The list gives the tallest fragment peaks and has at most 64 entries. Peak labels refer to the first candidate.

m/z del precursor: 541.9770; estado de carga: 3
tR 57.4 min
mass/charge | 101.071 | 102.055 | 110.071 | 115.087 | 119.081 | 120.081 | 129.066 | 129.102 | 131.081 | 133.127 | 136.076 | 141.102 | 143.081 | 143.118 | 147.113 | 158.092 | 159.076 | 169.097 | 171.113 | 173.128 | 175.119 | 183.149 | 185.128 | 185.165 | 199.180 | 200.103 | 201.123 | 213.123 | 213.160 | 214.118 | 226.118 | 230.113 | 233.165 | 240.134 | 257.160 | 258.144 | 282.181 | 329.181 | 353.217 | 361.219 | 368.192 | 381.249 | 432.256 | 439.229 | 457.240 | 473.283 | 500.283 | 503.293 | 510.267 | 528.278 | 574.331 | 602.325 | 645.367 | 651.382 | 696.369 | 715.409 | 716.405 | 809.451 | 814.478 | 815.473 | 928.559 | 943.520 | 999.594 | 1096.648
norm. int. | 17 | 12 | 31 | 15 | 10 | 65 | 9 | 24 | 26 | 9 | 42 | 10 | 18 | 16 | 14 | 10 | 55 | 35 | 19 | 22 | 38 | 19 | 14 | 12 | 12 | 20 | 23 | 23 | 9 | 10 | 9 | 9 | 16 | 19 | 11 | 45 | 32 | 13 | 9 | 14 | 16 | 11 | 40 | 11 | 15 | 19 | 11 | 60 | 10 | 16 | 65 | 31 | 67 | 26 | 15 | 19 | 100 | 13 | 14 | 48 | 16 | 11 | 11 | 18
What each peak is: y1 +R at 175.12 | y3 +SV at 361.22 | y4 +A at 432.26 | y5 +A at 503.29 | y6 +A at 574.33 | y7 +A at 645.37 | y8 +A at 716.41 | y9 +V at 815.47 | y10 +L at 928.56 | y11 +A at 999.59 | y12 +P at 1096.65 | b2 +SA at 159.08 | b3 +V at 258.14 | b4 +A at 329.18 | b6 +GA at 457.24 | b7 +A at 528.28 | b9 +PA at 696.37 | b10 +L at 809.45 | y1-NH3 at 158.09 | y2-NH3 at 257.16 | b3-H2O at 240.13 | b5-H2O at 368.19 | b6-H2O at 439.23 | b7-H2O at 510.27 | a2 at 131.08 | a7 at 500.28 | int AG-CO at 101.07 | int AA-CO at 115.09 | int AG at 129.07 | int AP-CO at 141.10 | int AA at 143.08 | int AV-CO at 143.12 | int AP at 169.10 | int AV at 171.11 | int AL at 185.13 | int LV-CO at 185.17 | int AGA at 200.10 | int LV at 213.16 | int AAA at 214.12 | int AAS at 230.11 | int PAL at 282.18 | int APAL at 353.22 | int PALV at 381.25
Peptide: SAVAGAAPALVAAAAASVR
P(correct): 0.99
Modifications: none; Precursor mass error: -0.8 ppm; Organism: Homo sapiens

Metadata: This one is from Homo sapiens. Conditions of this sample: material: T lymphocyte nuclei; silac mix: resting vs IL-2 stimulated 5 min. Fragmentation used: HCD.